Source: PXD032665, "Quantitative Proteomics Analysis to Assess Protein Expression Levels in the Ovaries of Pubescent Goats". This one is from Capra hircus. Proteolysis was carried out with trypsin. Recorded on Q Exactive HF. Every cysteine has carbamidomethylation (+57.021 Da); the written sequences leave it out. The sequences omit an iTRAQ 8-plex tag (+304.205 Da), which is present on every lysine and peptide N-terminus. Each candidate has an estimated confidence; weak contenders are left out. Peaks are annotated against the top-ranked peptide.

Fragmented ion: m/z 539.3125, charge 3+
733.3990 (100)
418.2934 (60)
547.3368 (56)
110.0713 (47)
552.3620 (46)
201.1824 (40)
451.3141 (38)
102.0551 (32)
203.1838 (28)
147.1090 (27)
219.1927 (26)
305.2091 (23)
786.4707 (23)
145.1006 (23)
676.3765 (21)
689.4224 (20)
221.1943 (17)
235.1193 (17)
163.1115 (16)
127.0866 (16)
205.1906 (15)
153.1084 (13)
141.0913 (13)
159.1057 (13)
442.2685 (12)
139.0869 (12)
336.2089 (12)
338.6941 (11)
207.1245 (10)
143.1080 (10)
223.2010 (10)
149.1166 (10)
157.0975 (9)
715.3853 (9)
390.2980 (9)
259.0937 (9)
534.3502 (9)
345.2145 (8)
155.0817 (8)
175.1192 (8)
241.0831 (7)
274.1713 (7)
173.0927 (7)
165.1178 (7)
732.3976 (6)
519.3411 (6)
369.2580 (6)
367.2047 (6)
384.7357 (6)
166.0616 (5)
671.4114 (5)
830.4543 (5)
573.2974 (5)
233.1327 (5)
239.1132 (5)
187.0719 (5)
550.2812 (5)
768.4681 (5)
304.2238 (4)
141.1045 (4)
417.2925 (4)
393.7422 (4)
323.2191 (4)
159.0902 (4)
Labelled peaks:
- y1, 451.31
- y2, 552.36
- y3, 689.42
- y3 2+, 345.21
- y4, 786.47
- y4 2+, 393.74
- y5 2+, 442.27
- b1, 418.29
- b2, 547.34
- b3, 676.38
- b4, 733.40
- b5, 830.45
- y2-H2O, 534.35
- y3-H2O, 671.41
- y3-H2O 2+, 336.21
- y4-H2O, 768.47
- y4-H2O 2+, 384.74
- b4-H2O, 715.39
- a1, 390.30
- a2, 519.34
- internal-GP-CO, 127.09
- internal-GP, 155.08
- internal-EG, 187.07
- internal-PH-CO, 207.12
- internal-PH, 235.12
- internal-HT, 239.11
- immonium E, 102.06
- immonium H, 110.07
- intact tag, 305.21
Suggested sequence: LEEGPPHTK 99%
PTMs: only the fixed ones
Formula: C58[13C]14H118N18[15N]2O21
Calculated mass: 1614.9191 Da
Precursor mass error: -2.1 ppm
Matched intensity: 61%
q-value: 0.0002
Order not shown by the fragments: none